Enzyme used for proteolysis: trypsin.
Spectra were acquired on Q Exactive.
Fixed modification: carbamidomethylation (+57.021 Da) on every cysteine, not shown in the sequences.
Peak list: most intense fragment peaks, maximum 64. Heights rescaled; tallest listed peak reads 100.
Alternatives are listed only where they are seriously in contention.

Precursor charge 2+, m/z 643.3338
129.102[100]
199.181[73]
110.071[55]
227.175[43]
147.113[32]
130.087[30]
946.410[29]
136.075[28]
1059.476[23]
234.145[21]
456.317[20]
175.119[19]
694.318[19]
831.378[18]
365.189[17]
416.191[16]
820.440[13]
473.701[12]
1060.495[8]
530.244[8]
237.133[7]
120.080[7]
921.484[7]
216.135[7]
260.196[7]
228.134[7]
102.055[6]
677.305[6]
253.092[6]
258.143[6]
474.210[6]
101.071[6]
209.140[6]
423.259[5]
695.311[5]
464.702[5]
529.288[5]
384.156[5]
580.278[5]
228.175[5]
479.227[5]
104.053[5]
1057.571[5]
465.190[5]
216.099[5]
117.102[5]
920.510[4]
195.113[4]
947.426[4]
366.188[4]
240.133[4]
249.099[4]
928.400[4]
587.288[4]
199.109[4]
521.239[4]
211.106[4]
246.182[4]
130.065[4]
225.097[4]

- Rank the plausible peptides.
  ILIDHNTNMSK (confidence 99%)

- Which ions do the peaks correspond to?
  - Imm-M, 104.053
- Imm-H, 110.071
- y1-H2O, 129.102
- y1-NH3, 130.087
- y1, 147.113
- a2, 199.181
- int(NT), 216.099
- y2-H2O, 216.135
- int(DH-CO), 225.097
- b2, 227.175
- y2, 234.145
- int(DH), 253.092
- y3, 365.189
- y7++, 416.191
- y8-H2O++, 464.702
- y8-NH3++, 465.190
- y8++, 473.701
- y4, 479.227
- y9-H2O++, 521.239
- y9++, 530.244
- y5, 580.278
- y6-NH3, 677.305
- y6, 694.318
- y7, 831.378
- b8, 921.484
- y8-H2O, 928.400
- y8, 946.410
- y9, 1059.476

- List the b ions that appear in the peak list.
  b2 and b8.